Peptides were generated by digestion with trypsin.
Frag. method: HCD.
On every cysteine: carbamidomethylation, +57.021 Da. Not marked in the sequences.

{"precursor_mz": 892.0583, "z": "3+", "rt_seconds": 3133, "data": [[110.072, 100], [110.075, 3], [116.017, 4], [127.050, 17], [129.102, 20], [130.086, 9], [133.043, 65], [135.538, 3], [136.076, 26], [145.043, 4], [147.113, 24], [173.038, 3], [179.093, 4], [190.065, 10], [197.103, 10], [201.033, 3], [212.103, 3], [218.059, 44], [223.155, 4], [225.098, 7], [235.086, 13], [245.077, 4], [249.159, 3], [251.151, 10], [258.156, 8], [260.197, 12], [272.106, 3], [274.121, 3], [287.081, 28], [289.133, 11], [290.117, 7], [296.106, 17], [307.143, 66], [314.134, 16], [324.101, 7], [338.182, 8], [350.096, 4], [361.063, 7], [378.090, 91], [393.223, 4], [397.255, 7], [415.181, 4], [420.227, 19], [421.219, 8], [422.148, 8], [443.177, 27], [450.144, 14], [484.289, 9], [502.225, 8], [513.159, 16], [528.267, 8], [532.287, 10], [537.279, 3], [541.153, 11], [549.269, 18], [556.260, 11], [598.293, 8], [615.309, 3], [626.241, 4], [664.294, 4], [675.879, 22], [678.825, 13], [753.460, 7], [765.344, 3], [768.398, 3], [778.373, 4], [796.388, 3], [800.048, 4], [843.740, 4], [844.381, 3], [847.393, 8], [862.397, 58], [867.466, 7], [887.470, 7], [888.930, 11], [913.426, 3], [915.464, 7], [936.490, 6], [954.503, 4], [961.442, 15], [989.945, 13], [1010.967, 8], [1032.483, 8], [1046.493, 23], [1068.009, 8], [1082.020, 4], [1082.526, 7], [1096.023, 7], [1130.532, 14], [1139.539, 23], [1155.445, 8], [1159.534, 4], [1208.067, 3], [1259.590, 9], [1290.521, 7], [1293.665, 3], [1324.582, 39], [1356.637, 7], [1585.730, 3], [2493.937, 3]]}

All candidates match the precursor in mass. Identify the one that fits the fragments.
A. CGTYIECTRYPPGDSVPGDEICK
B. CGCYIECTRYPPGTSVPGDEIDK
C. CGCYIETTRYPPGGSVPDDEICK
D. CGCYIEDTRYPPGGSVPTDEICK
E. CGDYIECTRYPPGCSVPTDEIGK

Result: D, CGCYIEDTRYPPGGSVPTDEICK. The b and y ion matches total 6 for A, 5 for B, 9 for C, 16 for D and 7 for E.

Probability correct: 99%
Fragment annotation: y1-H2O+ = 129.10, y1-NH3+ = 130.09, a1+ = 133.04, immonium Y = 136.08, y1+ = 147.11, a2+ = 190.07, PGG internal = 212.10, b2+ = 218.06, ED internal = 245.08, TR internal = 258.16, IC internal = 274.12, y2-H2O+ = 289.13, y2-NH3+ = 290.12, CY-CO internal = 296.11, y2+ = 307.14, PTD internal = 314.13, CY internal = 324.10, a3+ = 350.10, b3+ = 378.09, y3+ = 420.23, TRY internal = 421.22, PTDE internal = 443.18, EDTR internal = 502.23, a4+ = 513.16, b4+ = 541.15, y4+ = 549.27, PTDEI internal = 556.26, y5+ = 664.29, y13++ = 678.83, y6+ = 765.34, y7-H2O+ = 844.38, y7+ = 862.40, y16++ = 888.93, y18++ = 1010.97, b9+ = 1155.45, y12+ = 1259.59, y13+ = 1356.64